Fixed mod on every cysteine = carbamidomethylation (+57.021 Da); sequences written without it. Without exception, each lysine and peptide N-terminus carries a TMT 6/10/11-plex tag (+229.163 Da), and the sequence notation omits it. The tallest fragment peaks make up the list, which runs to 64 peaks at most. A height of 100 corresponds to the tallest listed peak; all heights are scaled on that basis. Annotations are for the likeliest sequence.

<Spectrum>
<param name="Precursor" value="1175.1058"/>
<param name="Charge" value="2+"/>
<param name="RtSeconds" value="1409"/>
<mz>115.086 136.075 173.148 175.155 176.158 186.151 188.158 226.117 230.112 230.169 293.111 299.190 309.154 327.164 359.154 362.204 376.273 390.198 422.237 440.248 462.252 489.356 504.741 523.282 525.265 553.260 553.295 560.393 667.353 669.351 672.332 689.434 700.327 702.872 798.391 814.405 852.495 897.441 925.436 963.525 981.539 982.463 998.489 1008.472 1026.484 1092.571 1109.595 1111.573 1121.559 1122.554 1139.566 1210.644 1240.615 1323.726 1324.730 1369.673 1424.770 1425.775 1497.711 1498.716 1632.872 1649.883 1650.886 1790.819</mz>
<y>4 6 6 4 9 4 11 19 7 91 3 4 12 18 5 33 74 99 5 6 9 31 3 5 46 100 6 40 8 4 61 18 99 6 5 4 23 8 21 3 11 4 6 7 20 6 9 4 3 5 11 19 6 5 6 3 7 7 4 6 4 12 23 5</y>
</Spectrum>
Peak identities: 376.273 y(1); 489.356 y(2); 560.393 y(3); 689.434 y(4); 852.495 y(5); 981.539 y(6); 1109.595 y(7); 1210.644 y(8); 1323.726 y(9); 1424.770 y(10); 1649.883 y(12); 390.198 b(1); 553.260 b(2); 700.327 b(3); 925.436 b(5); 1026.484 b(6); 1139.566 b(7); 1240.615 b(8); 1497.711 b(10); 963.525 y(6)-H2O; 1092.571 y(7)-NH3; 1008.472 b(6)-H2O; 1121.559 b(7)-H2O; 362.204 a(1); 525.265 a(2); 672.332 a(3); 897.441 a(5); 998.489 a(6); 1111.573 a(7); 226.117 internal PQ; 230.112 internal QT; 293.111 internal EY; 309.154 internal PQT-H2O; 327.164 internal PQT; 359.154 internal TQE; 440.248 internal PQTI; 669.351 internal PQTITQ; 136.075 immonium Y; 230.169 tag ion; 1324.730 y(9) M+1; 1425.775 y(10) M+1; 1498.716 b(10) M+1; 1650.886 y(12) M+1
Leading candidate: CYFPQTITQEYEAIK (0.99)
Formula: C102[13C]8H167N21[15N]2O31S
Calculated mass: 2348.2128 Da
Precursor mass error: -6.7 ppm
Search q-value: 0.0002
Measured neutral mass: 2348.197 Da

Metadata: Enzyme: trypsin. The experiment used HCD for fragmentation.